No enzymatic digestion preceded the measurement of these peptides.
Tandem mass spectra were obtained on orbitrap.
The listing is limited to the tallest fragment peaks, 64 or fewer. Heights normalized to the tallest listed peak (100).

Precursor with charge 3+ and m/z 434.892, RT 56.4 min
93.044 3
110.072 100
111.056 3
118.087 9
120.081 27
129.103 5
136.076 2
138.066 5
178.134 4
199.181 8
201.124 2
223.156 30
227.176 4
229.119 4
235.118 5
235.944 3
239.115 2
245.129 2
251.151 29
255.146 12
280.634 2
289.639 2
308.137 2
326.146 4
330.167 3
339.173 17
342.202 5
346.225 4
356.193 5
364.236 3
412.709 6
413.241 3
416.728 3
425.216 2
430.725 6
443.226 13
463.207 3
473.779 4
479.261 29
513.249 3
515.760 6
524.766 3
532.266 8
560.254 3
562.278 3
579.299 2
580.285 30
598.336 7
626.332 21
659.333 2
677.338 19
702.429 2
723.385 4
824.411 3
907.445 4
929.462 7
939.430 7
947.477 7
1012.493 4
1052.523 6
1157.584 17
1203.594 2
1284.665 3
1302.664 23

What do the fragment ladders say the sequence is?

The precursor appears at m/z 434.892 with charge 3+; its neutral mass is 1301.654 Da.

y ladder as read from the C-terminus, with water plus a proton (19.018) as the base:
y1 118.087: +99.069 = V
y2 255.146: +137.059 = H
y3 356.193: +101.047 = T
y4 443.226: +87.033 = S
y5 580.285: +137.059 = H
y6 677.338: +97.053 = P
y7 824.411: +147.073 = F
y8 939.430: +115.019 = D
y9 1052.523: +113.093 = L/I
From the end of the y ladder to the whole peptide (MH+): 250.14 = maybe H + L/I; order not shown

b series (read from the N-terminus; start 1.007, a proton):
b2 251.151: +250.144 = maybe H + L/I; order not shown
b3 364.236: +113.085 = L/I
b4 479.261: +115.025 = D
b5 626.332: +147.071 = F
b6 723.385: +97.053 = P
b8 947.477: +224.092 = maybe H + S; order not shown
Gap between the last b ion and the whole peptide (MH+, less water): 337.17 = a gap that this step does not resolve

These steps get as far as [gap 250.144]LDFPHSTHV, leaving the gaps open. L is written for L/I.

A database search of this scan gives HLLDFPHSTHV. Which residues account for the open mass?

- HL: calculated 250.143, observed 250.144
Peptide mass: 1301.652 Da (calculated).

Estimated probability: 99%
Assignments:
118.09 y1
255.15 y2
356.19 y3
443.23 y4
580.29 y5
677.34 y6
339.17 y6++
824.41 y7
412.71 y7++
939.43 y8
1052.52 y9
251.15 b2
364.24 b3
479.26 b4
626.33 b5
723.39 b6
430.73 b7++
947.48 b8
524.77 b9++
425.22 y4-H2O
562.28 y5-H2O
659.33 y6-H2O
330.17 y6-H2O++
346.23 b3-H2O
929.46 b8-H2O
515.76 b9-H2O++
223.16 a2
598.34 a5
1302.66 parent
199.18 internal LL-CO
201.12 internal LD-CO
227.18 internal LL
229.12 internal LD
235.12 internal PH
239.12 internal TH
245.13 internal FP
308.14 internal HST-H2O
326.15 internal HST
342.20 internal LLD
463.21 internal HSTH
110.07 immonium H
120.08 immonium F